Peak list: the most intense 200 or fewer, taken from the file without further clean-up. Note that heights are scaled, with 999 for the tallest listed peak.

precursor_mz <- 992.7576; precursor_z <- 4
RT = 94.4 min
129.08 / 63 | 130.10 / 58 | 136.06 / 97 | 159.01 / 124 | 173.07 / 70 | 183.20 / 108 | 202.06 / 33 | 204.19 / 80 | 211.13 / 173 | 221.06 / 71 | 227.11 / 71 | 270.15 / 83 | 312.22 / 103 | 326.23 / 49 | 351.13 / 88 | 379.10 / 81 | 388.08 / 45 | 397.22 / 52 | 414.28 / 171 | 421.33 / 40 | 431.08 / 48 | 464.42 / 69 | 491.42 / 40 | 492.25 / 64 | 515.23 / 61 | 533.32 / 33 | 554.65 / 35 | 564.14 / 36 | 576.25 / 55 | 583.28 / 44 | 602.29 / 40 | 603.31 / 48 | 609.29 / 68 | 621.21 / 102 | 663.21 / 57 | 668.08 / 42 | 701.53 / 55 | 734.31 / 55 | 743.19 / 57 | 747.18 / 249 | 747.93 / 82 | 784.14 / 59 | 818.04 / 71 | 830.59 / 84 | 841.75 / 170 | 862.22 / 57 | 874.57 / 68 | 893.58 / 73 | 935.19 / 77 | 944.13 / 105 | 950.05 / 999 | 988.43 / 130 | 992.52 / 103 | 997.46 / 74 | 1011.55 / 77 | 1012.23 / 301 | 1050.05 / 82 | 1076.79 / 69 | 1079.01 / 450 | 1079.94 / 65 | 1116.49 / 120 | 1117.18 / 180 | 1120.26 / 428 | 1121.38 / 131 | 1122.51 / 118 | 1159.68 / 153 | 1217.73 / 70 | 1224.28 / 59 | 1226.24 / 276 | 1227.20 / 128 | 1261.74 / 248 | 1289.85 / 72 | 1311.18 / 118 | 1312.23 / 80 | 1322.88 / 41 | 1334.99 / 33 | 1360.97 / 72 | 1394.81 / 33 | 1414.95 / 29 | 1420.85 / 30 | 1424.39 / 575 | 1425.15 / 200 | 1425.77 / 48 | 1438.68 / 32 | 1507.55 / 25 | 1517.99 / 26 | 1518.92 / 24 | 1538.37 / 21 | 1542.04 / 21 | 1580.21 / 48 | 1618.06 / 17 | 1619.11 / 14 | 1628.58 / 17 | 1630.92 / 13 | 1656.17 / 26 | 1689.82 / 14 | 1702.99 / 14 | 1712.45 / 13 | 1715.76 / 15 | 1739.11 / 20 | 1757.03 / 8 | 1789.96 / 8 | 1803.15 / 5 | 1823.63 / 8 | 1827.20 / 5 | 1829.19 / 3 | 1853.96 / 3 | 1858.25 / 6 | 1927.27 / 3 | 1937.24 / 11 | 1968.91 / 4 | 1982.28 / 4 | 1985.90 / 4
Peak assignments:
129.08,y1-H2O
136.06,immonium Y
204.19,y2
351.13,y6(2+) or a4
379.10,b4
397.22,y4-NH3
414.28,y4
492.25,b5
603.31,b6-H2O
621.21,b6
734.31,b7
747.18,y20(3+)
830.59,y7
841.75,y23(3+)
874.57,y24(3+)
935.19,b9
944.13,y26-H2O(3+) or y26-NH3(3+)
950.05,y26(3+)
988.43,precursor-H2O(4+)
1011.55,y9-H2O
1012.23,y27(3+)
1050.05,y28(3+)
1079.01,y29(3+)
1116.49,y10
1120.26,y20(2+)
1159.68,y31(3+)
1226.24,y22(2+)
1261.74,y23(2+)
1311.18,y24(2+)
1424.39,y26(2+)
What it could be:
* ASGYLELSNWPEVAPDPSVRNVEVIESAKEWTPLGK - 0.99
Elemental formula: C179H275N45O57
Monoisotopic mass: 3967.0003 Da
Protein's organism: Mus musculus
Residues whose order the peaks leave open: A1-Y4, P11-E12, P15-D16, P17-E26, S27-K29, E30-T32, P33-L34, G35-K36

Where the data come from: The sample originates from Mus musculus. Recorded for this sample: strain: Swiss; material: brain synaptic membrane fraction; time: postnatal day 15; extract: co-immunoprecipitation, on-bead tryptic digest. Proteins were cut into peptides with trypsin. Which instrument and fragmentation? Orbitrap Fusion and HCD. Low-resolution MS/MS; allow 0.5 m/z on fragment masses.